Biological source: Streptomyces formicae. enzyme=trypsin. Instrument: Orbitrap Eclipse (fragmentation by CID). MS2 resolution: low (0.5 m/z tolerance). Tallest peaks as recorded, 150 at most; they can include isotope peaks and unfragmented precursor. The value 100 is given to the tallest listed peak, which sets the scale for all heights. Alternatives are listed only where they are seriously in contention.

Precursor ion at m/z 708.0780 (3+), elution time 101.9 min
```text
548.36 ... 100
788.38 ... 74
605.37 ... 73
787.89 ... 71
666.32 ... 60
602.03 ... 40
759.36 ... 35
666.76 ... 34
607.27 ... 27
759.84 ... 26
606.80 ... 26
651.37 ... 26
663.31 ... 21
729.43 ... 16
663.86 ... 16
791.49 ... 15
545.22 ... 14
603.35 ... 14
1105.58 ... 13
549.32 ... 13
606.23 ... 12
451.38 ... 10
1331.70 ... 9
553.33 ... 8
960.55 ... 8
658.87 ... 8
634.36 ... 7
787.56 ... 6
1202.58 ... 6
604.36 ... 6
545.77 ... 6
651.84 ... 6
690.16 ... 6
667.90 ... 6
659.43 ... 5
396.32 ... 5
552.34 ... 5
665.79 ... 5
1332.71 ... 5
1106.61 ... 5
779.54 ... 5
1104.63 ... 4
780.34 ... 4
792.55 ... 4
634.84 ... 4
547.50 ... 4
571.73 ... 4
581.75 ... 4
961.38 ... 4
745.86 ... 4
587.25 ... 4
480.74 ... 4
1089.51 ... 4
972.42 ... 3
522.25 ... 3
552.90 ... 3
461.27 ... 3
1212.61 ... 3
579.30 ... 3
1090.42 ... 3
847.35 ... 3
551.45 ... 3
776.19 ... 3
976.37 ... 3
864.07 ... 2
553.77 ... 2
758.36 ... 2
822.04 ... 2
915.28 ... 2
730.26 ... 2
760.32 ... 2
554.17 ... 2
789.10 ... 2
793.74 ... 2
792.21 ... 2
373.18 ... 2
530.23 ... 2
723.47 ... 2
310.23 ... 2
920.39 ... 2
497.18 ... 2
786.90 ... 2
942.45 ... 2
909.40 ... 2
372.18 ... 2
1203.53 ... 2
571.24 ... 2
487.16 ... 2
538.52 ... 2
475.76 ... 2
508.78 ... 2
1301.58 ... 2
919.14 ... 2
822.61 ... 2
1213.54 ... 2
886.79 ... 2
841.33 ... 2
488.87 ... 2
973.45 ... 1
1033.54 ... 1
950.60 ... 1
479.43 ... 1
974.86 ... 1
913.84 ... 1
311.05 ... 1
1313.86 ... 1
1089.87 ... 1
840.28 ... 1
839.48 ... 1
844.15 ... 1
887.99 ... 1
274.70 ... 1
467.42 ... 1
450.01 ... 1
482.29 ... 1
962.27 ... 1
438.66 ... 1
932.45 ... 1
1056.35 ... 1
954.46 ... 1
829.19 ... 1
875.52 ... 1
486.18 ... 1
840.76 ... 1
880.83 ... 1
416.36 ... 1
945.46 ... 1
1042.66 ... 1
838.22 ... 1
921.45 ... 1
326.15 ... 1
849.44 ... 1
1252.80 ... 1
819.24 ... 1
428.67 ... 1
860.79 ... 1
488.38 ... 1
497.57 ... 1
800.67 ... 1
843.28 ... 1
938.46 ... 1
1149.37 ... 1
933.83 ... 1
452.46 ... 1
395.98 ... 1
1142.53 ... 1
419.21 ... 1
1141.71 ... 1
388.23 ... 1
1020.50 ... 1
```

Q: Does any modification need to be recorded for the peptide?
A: Yes. Modification(s): a TMTpro tag on the N-terminus and a TMTpro tag on K13.

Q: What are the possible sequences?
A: [TMTpro]-NIAPFLELEWGPK[TMTpro]
Match probability: 99%

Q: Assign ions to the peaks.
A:
451.38,y1
452.46,y1 isotope
480.74,b6²⁺
545.22,b7²⁺
548.36,y2
549.32,y2 isotope
581.75,y7²⁺
602.03,b8²⁺
603.35,b3
604.36,b3 isotope
605.37,y3
606.23,y3 isotope
666.32,b9²⁺
759.36,b10²⁺
788.38,b11²⁺
791.49,y4
960.55,b6
961.38,b6 isotope
1089.51,b7
1331.70,b9
1332.71,b9 isotope

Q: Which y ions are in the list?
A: y1, y2, y3, y4 and y7.

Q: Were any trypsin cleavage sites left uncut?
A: Count: 0.